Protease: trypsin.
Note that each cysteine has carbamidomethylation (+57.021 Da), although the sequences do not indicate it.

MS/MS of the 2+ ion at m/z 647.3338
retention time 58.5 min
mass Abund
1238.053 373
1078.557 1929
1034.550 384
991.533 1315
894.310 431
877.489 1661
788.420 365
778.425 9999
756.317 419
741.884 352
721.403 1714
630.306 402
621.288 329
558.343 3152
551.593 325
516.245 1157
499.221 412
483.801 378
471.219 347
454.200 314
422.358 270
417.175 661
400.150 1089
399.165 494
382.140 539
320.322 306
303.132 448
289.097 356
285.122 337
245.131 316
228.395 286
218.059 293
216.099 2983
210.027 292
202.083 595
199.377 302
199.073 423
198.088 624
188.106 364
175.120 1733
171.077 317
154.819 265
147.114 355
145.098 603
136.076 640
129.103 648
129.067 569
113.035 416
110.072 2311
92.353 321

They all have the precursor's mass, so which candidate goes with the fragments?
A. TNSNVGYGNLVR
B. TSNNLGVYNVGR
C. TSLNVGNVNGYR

TNSNVGYGNLVR, choice A. Compare the matched b and y ions: 10 for A, 5 for B and 1 for C.

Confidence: confident, 99%
Fragment assignments:
m/z 175.120: y1 +R
m/z 558.343: y5
m/z 721.403: y6 +Y
m/z 778.425: y7 +G
m/z 877.489: y8 +V
m/z 991.533: y9 +N
m/z 216.099: b2 +TN
m/z 303.132: b3 +S
m/z 417.175: b4 +N
m/z 516.245: b5 +V
m/z 198.088: b2-H2O
m/z 199.073: b2-NH3
m/z 285.122: b3-H2O
m/z 399.165: b4-H2O
m/z 400.150: b4-NH3
m/z 499.221: b5-NH3
m/z 188.106: a2
m/z 202.083: int(NS)
m/z 136.076: imm(Y)